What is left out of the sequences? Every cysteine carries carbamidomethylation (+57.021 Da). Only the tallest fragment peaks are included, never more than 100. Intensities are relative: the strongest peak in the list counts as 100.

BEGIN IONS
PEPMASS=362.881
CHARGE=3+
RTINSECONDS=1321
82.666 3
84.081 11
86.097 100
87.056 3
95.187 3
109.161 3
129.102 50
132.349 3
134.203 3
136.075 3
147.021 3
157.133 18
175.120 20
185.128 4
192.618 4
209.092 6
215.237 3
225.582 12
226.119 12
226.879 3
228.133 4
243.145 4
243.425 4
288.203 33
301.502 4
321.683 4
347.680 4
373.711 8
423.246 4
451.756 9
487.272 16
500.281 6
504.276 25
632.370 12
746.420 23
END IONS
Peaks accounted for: y1 +R = 175.120, y2 +I = 288.203, y4 +SE = 504.276, y5 +K = 632.370, y6 +N = 746.420, y6 2+ = 373.711, y7 2+ +V = 423.246, y8 2+ +G = 451.756, y9 2+ +A = 487.272, b2 +IA = 185.128, a2 = 157.133, AGV internal = 228.133, NK internal = 243.145, imm K-NH3 = 84.081, imm L/I = 86.097, imm N = 87.056
Hits: {"IAGVNKSEIR": 0.99}
Formula: C46H83N15O15 | Calculated mass: 1085.6193 Da | Matched intensity: 69% | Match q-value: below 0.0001 | Protein match: Sn-glycerol-3-phosphate ABC transporter ATP-binding protein UgpC (ugpC, A0ABY6I7G6) | Protein's organism: Streptomyces peucetius

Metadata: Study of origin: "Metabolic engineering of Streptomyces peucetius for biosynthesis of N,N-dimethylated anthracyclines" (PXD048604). The sample comes from Streptomyces peucetius subsp. caesius. Digestion enzyme: trypsin. Recorded with HCD fragmentation (instrument: Q Exactive HF).